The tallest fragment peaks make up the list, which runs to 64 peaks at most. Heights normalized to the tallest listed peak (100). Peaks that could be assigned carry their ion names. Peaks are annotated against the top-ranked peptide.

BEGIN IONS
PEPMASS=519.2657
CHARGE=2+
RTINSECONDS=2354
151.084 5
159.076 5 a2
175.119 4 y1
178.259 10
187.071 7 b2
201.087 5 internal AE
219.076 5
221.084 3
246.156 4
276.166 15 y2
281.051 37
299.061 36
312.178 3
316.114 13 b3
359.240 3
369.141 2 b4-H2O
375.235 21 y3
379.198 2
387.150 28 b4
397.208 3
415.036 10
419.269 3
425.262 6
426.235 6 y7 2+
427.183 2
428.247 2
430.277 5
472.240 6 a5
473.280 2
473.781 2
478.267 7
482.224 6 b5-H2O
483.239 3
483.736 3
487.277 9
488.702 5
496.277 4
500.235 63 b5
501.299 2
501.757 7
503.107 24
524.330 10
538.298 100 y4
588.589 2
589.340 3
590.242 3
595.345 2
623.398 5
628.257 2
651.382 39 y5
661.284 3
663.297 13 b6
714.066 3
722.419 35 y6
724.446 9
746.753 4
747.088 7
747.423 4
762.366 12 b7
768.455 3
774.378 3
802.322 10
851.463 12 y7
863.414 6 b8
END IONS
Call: DAEAIYVTR, almost certain
Elemental formula: C45H72N12O16
Monoisotopic mass: 1036.5189 Da
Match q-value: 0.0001
Taxon: Homo sapiens

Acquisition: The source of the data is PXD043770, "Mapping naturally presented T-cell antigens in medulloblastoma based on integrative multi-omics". The sample was prepared from Homo sapiens. Experimental condition: material: brain tumor tissue; clinical group: medulloblastoma; extract: HLA class I immunoprecipitation (W6/32). Digestion protocol: none (no protease). MS2 spectra: CID, acquired on Orbitrap Fusion Lumos.